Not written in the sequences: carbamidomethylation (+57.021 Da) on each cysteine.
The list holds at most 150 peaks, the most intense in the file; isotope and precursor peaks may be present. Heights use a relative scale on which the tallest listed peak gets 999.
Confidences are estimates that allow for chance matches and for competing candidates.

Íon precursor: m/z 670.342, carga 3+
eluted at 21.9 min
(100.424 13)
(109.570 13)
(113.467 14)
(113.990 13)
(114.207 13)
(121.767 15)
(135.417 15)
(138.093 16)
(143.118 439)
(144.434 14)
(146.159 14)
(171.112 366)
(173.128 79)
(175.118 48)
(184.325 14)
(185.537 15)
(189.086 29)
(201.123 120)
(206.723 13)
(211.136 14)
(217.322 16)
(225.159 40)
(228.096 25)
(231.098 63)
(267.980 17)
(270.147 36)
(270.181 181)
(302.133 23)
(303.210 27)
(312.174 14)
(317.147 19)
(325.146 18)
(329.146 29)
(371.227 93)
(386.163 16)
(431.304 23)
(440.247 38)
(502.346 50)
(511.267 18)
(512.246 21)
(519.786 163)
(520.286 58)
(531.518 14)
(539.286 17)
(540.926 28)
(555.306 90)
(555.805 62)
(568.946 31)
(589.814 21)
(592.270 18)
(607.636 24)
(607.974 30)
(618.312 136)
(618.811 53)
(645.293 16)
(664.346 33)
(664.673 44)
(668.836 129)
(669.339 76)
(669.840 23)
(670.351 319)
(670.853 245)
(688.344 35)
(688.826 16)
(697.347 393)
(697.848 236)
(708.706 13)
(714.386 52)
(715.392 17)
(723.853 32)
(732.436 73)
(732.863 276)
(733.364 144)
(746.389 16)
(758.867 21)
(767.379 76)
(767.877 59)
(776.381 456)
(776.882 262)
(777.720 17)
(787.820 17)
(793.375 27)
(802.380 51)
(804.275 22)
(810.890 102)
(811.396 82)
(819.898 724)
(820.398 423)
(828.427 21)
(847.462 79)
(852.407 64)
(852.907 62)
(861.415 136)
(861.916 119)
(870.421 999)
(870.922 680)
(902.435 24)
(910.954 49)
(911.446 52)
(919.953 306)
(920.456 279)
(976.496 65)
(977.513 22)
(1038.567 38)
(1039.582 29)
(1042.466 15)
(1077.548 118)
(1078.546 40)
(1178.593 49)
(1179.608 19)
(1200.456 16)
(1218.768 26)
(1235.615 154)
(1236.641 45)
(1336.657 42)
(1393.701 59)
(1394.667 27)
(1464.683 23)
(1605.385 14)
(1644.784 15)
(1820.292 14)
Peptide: GIVTSSAGTGTTEDTEAKKR (confident, 99%)
Modifications: none
Theoretical neutral mass: 2008.0073 Da
Intensity explained: 77%
Bonds covered: 17 of 19
Protein: SAP domain-containing ribonucleoprotein (SARNP, P82979)
Species: Homo sapiens
Neutral mass: 2008.004 Da
Annotated peaks:
mz,ion
175.118,y1
303.210,y2
431.304,y3
502.346,y4
732.436,y6
847.462,y7
976.496,y8
1077.548,y9
539.286,y9 2+
1178.593,y10
1235.615,y11
618.312,y11 2+
1336.657,y12
1393.701,y13
697.347,y13 2+
732.863,y14 2+
776.381,y15 2+
819.898,y16 2+
870.421,y17 2+
919.953,y18 2+
171.112,b2
270.181,b3
371.227,b4
688.344,y13-H2O 2+
688.826,y13-NH3 2+
723.853,y14-H2O 2+
767.379,y15-H2O 2+
810.890,y16-H2O 2+
861.415,y17-H2O 2+
910.954,y18-H2O 2+
440.247,b5-H2O
143.118,a2
664.346,precursor-H2O 3+
664.673,precursor-NH3 3+
173.128,internal-VT-CO
189.086,internal-TS
201.123,internal-VT
231.098,internal-TE
302.133,internal-TEA
317.147,internal-SAGT
618.811,y11 2+ isotope
697.848,y13 2+ isotope
733.364,y14 2+ isotope
767.877,y15-H2O 2+ isotope
776.882,y15 2+ isotope
811.396,y16-H2O 2+ isotope
820.398,y16 2+ isotope
861.916,y17-H2O 2+ isotope
870.922,y17 2+ isotope
920.456,y18 2+ isotope
1078.546,y9 isotope

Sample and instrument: The sample originates from Homo sapiens. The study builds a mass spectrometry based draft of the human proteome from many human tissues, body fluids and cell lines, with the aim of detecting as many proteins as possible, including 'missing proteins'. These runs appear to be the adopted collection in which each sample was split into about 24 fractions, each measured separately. Fragment ions were generated by HCD.